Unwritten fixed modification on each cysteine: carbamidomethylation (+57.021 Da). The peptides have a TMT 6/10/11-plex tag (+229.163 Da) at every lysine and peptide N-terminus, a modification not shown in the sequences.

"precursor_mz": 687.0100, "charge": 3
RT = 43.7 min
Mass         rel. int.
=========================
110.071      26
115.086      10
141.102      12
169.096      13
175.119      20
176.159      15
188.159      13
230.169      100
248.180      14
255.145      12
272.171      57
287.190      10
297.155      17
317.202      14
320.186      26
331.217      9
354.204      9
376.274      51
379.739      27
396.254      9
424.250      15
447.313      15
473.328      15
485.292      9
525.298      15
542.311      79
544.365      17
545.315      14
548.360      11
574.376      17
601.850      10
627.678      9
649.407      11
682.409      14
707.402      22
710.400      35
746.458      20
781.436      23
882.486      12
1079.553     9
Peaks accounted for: y1 175.119 | whole tag 230.169 | y2-17 255.145 | y2 272.171 | int(PAQ) 297.155 | b1 317.202 | b3 485.292 | b4 542.311 | a6 682.409 | b6 710.400 | b7 781.436 | b8 882.486 | y11-98 1079.553
Likeliest peptide: SPAGPAATPAQAQAAST(ph)PR - more likely than not; or SPAGPAATPAQAQAAS(ph)TPR - less likely
Too few site-determining ions to place the modification firmly.
Protein: Treacle protein (TCOF1, Q13428); Position in protein: 967-985; Protein's organism: Homo sapiens; Observed mass: 2058.008 Da

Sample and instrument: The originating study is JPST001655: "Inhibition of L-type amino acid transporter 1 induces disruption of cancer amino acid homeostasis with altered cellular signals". Material from Homo sapiens was analysed. Experimental condition: material: biliary tract cancer cells; strain: KKU-055; time: 30 min; extract: Fe(III)-IMAC phosphopeptide enrichment. enzyme=trypsin. Source instrument: Q Exactive.